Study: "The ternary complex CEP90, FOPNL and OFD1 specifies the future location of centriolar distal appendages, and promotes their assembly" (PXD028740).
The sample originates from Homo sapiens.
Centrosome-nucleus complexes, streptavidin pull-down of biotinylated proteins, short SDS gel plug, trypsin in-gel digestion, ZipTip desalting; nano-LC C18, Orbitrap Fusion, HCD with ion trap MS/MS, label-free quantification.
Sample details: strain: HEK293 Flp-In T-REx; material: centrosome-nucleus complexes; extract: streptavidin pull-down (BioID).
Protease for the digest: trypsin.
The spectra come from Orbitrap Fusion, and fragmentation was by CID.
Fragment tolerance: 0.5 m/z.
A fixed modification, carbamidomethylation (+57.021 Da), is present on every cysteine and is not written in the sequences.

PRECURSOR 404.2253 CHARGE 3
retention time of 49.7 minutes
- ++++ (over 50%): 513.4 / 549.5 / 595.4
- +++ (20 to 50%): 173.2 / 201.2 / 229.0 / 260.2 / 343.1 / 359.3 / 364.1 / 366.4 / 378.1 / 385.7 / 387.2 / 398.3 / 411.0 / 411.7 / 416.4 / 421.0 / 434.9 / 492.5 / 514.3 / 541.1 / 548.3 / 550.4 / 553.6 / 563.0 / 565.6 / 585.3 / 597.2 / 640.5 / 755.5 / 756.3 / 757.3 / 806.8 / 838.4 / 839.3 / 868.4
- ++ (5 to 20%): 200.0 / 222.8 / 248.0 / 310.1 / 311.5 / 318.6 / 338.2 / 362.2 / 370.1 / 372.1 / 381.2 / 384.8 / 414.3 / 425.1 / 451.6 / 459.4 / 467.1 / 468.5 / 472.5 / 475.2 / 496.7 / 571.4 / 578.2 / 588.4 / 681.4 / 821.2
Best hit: LDNICHVVLK (prob. 99%)
Modified residues: only the fixed ones
Calculated monoisotopic mass: 1209.6540 Da
Bond coverage: 7 of 9
Protein match: Chromodomain-helicase-DNA-binding protein 6 (CHD6, Q8TD26)
Location: 2101-2110
Protein's organism: Homo sapiens
Fragment annotation:
  549.5 y9++
  595.4 y5
  755.5 y6
  359.3 y3
  378.1 y6++
  229.0 b2
  434.9 y7++
  398.3 parent-H2O+++
  260.2 y2
  343.1 b3
  868.4 y7
  201.2 a2